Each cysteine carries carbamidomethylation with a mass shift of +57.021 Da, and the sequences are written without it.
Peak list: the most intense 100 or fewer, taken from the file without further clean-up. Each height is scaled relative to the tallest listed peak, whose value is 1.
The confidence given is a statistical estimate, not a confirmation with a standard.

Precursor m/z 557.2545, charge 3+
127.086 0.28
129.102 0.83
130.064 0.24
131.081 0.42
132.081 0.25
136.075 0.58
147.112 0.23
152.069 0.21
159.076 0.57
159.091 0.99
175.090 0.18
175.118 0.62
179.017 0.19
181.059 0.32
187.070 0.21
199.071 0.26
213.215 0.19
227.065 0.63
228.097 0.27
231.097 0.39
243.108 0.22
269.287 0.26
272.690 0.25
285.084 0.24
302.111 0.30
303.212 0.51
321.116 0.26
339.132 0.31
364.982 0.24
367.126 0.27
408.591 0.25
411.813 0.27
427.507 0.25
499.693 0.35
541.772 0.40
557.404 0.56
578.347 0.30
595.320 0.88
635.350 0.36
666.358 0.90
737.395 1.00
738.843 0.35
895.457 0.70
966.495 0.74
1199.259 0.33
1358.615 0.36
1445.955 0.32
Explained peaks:
175.118 → y(1)
303.212 → y(2)
595.320 → y(4)
666.358 → y(5)
737.395 → y(6)
895.457 → y(8)
966.495 → y(9)
227.065 → b(2)-H2O
131.081 → internal GT-CO
159.076 → internal GT
187.070 → internal DA
302.111 → internal WD
136.075 → immonium Y
159.091 → immonium W
Best hit: EDGTWDAGTAAYEKR
Chance of being right: 99%
Molecular formula: C71H104N20O27
Calculated mass: 1668.7380 Da
Mass error: +2.2 ppm
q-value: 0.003
Residues the ladder does not order: E1-D6, G8-T9, Y12-E13

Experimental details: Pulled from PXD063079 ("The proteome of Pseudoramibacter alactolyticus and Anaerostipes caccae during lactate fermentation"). Species in the dataset: Anaerostipes caccae and Pseudoramibacter alactolyticus. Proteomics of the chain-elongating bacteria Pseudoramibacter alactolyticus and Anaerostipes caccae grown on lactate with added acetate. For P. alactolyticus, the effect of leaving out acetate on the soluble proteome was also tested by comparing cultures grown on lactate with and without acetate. Sample conditions: material: cells; time: mid-exponential phase. Protease: trypsin. Data were collected with HCD fragmentation on Q Exactive.